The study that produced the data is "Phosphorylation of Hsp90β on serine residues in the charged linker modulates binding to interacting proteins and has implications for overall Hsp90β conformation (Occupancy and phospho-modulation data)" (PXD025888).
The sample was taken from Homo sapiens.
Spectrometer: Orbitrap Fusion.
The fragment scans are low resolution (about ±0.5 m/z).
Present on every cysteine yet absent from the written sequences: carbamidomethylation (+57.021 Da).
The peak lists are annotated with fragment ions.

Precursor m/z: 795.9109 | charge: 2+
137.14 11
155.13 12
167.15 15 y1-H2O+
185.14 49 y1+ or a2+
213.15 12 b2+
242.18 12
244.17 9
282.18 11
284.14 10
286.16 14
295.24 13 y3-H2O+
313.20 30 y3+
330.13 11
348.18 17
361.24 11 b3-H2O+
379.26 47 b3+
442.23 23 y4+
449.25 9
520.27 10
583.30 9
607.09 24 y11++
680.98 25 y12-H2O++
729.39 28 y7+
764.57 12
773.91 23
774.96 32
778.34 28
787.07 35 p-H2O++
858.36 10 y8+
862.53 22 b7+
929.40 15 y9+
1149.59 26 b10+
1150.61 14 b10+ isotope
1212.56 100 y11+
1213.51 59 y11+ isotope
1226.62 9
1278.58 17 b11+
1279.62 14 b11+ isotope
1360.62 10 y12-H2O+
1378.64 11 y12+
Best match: IVR(+10)PWAEGTEEGAR(+10)
How sure: almost certain
Modifications: a heavy SILAC label on R3 and a heavy SILAC label on R14
Calculated monoisotopic mass: 1589.8065 Da
Mass error: +0.5 ppm
Matched intensity: 72%
Bond coverage: 7 of 13
Protein match: Protein OS-9 (OS9, Q13438)
Location: 595-608
Observed mass: 1589.807 Da
Residues whose order the peaks leave open: I1-V2, P4-W5, G8-E10, G12-R14